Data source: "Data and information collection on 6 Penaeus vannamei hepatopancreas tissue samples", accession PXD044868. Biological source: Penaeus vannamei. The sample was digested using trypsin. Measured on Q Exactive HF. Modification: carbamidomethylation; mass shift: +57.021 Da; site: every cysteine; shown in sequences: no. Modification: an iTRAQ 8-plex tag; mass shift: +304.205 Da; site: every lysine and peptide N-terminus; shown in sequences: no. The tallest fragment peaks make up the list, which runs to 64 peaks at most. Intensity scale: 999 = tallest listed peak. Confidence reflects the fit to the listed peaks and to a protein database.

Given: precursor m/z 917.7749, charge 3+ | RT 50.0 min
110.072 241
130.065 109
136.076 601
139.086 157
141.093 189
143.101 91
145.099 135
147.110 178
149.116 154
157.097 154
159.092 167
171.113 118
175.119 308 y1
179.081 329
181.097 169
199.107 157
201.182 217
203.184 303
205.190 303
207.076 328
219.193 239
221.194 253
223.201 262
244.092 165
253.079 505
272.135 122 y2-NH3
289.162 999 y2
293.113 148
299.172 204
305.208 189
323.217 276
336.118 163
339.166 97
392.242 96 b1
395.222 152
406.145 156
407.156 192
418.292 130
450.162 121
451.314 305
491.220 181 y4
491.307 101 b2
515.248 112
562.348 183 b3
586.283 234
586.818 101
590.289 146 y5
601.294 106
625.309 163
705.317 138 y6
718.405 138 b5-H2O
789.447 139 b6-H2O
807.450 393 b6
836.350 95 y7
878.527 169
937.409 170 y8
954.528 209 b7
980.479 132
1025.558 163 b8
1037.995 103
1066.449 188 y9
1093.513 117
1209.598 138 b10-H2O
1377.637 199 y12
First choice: SVASSAFAN(+0.98)SFPTIETMDVSN(+0.98)NR - low, 55% / SVASSAFANSFPTIETMDVSN(+0.98)NR via the M+1 peak - low, 40%
A deamidated peptide is hard to tell from a heavier isotope of the unmodified one.
Protein: Oplophorus-luciferin 2-monooxygenase non-catalytic subunit (C7M84_006062, A0A423TG08); Location: 124-146; Taxon: Penaeus vannamei; Measured neutral mass: 2750.303 Da